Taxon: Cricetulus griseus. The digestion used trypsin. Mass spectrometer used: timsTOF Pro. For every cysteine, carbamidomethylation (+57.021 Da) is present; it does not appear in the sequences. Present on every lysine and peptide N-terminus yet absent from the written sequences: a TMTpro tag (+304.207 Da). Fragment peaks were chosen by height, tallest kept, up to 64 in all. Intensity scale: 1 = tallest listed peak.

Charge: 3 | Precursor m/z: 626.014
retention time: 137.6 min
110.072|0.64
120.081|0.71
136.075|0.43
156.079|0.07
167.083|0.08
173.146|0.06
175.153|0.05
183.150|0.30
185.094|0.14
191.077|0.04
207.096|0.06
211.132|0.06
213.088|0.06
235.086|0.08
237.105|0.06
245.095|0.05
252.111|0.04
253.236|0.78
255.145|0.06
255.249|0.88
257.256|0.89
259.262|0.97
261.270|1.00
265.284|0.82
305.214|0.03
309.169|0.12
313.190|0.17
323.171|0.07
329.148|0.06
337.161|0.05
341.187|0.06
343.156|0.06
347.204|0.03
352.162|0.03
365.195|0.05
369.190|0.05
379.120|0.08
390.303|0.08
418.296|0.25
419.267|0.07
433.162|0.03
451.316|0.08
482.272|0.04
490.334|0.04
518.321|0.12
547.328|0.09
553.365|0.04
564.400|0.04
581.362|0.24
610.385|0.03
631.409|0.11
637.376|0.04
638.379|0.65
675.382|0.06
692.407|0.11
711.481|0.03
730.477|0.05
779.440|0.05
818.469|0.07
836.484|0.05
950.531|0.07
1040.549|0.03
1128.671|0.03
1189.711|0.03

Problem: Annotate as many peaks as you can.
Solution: 255.145 is y2 +HV; 369.190 is y3 +N; 185.094 is y3(2+); 482.272 is y4 +I; 692.407 is y6 +PI; 779.440 is y7 +S; 1040.549 is y9 +NF; 418.296 is b1 +L; 581.362 is b2 +Y; 638.379 is b3 +G; 836.484 is b5 +PT; 950.531 is b6 +N; 352.162 is y3-17; 675.382 is y6-17; 818.469 is b5-18; 390.303 is a1; 553.365 is a2; 610.385 is a3; 365.195 is int INH; 110.072 is Imm-H; 120.081 is Imm-F; 136.075 is Imm-Y; 305.214 is intact tag

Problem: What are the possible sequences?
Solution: LYGPTNFSPIINHV
Est. probability: 99%
Other possibilities: nothing close

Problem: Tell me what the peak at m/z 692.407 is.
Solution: m/z 692.407 represents y6, namely the last 6 residues (PIINHV), charge 1+.

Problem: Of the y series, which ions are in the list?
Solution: y2, y3, y4, y6, y7 and y9.